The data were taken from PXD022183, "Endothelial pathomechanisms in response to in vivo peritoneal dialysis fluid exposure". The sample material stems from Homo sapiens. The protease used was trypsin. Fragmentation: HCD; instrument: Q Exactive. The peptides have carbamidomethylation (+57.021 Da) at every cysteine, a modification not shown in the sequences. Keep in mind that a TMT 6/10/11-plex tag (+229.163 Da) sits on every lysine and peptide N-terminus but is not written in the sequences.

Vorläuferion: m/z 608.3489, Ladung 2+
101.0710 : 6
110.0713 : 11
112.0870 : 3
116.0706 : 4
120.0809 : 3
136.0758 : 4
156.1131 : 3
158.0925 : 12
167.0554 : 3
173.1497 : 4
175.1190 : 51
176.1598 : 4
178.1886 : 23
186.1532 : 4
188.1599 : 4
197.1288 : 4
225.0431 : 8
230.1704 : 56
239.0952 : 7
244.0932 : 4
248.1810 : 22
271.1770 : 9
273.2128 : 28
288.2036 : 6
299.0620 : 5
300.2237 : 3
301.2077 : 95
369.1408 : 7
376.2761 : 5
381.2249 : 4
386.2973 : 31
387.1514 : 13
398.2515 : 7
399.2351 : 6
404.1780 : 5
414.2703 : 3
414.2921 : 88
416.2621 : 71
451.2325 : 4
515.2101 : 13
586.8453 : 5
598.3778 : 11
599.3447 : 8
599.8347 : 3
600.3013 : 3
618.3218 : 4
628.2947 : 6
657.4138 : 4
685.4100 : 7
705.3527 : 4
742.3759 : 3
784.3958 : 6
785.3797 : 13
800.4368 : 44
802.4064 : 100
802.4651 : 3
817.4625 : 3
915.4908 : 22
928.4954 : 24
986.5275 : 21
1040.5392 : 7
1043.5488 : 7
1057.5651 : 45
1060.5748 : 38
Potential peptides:
1. AIPSSDQIR (confidence 0.99)
Mods: only the fixed ones; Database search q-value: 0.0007; Termini: one end was not made by the enzyme; Order not shown by the fragments: none
Identified fragments:
ion	m/z
y1	175.1190
y2	288.2036
y3	416.2621
y5	618.3218
y6	705.3527
y7	802.4064
y8	915.4908
b1	301.2077
b2	414.2921
b4	598.3778
b5	685.4100
b6	800.4368
b7	928.4954
y1-NH3	158.0925
y2-NH3	271.1770
y3-H2O	398.2515
y3-NH3	399.2351
y7-H2O	784.3958
y7-NH3	785.3797
a1	273.2128
a2	386.2973
a5	657.4138
parent-H2O++	599.3447
parent-NH3++	599.8347
internal DQ	244.0932
internal PSSD	387.1514
internal PSSDQ	515.2101
internal PSSDQI	628.2947
Imm-Q	101.0710
Imm-R-NH3	112.0870
whole tag	230.1704